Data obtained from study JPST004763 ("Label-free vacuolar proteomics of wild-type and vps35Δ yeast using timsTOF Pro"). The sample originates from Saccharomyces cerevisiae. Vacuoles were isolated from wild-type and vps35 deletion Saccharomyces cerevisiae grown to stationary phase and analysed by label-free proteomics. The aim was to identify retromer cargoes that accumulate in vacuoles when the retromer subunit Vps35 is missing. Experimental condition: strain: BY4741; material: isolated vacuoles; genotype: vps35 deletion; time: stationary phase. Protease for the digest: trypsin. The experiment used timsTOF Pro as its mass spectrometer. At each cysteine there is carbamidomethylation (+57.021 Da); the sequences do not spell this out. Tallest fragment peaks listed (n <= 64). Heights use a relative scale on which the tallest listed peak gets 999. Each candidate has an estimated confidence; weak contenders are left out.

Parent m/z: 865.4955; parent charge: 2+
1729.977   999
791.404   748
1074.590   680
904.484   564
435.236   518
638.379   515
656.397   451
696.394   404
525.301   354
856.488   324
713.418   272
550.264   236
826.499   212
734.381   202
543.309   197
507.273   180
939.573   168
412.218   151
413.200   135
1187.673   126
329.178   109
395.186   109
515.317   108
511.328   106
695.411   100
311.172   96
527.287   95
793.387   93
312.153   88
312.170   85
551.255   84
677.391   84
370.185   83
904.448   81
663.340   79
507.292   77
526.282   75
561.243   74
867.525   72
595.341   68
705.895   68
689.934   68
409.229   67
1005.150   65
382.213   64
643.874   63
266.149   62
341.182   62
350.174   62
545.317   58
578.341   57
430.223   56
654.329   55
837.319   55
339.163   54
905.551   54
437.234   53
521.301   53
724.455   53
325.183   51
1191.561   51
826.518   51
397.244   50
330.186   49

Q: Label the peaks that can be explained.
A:
311.17: b3-H2O
312.15: b3-NH3
329.18: b3
412.22: b4-H2O
413.20: b4-NH3
430.22: b4
435.24: y3
515.32: a5
525.30: b5-H2O
526.28: b5-NH3
543.31: b5
550.26: y4
638.38: b6-H2O
656.40: b6
663.34: y5
695.41: b7-H2O
696.39: b7-NH3
713.42: b7
734.38: y6
791.40: y7
826.50: b8
856.49: p-H2O++
904.48: y8
939.57: b9
1074.59: y10
1187.67: y11
1729.98: p

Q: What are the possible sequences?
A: QTVTLIGILGAIDPYR
Conf.: 99%

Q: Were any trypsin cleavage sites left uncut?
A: There are none.

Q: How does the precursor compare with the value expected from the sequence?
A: The error is -0.6 ppm, given a calculated m/z of 865.4960.

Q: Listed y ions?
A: y3, y4, y5, y6, y7, y8, y10 and y11.